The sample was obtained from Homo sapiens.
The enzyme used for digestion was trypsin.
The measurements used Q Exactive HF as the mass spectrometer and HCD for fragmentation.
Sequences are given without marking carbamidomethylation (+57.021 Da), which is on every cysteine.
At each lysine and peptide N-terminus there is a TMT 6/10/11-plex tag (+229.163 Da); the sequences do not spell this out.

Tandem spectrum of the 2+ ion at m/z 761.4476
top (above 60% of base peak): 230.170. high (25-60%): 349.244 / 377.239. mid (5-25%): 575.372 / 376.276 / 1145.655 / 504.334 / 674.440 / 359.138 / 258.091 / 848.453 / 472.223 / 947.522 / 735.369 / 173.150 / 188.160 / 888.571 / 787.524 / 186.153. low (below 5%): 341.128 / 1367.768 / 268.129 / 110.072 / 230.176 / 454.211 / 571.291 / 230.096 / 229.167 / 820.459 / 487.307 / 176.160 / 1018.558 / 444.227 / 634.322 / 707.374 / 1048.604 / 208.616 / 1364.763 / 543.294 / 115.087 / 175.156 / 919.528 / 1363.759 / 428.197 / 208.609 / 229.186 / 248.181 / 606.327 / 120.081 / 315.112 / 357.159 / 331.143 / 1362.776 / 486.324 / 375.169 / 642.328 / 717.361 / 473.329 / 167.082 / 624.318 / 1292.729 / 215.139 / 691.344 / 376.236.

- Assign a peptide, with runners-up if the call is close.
  * FPCTLVAQK	99%

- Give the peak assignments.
  120.08 imm(F) | 215.14 int(TL) | 230.10 int(PC-CO) | 230.17 cleaved tag | 258.09 int(PC) | 341.13 int(PCT-H2O) | 349.24 a(1)+ | 357.16 int(CTL-H2O) | 359.14 int(PCT) | 375.17 int(CTL) | 376.28 y(1)+ | 377.24 b(1)+ | 472.22 int(PCTL) | 486.32 y(2)-H2O+ | 487.31 y(2)-NH3+ | 504.33 y(2)+ | 571.29 int(PCTLV) | 575.37 y(3)+ | 606.33 a(3)+ | 634.32 b(3)+ | 642.33 int(PCTLVA) | 674.44 y(4)+ | 707.37 a(4)+ | 717.36 b(4)-H2O+ | 735.37 b(4)+ | 787.52 y(5)+ | 820.46 a(5)+ | 848.45 b(5)+ | 888.57 y(6)+ | 919.53 a(6)+ | 947.52 b(6)+ | 1018.56 b(7)+ | 1048.60 y(7)+ | 1145.66 y(8)+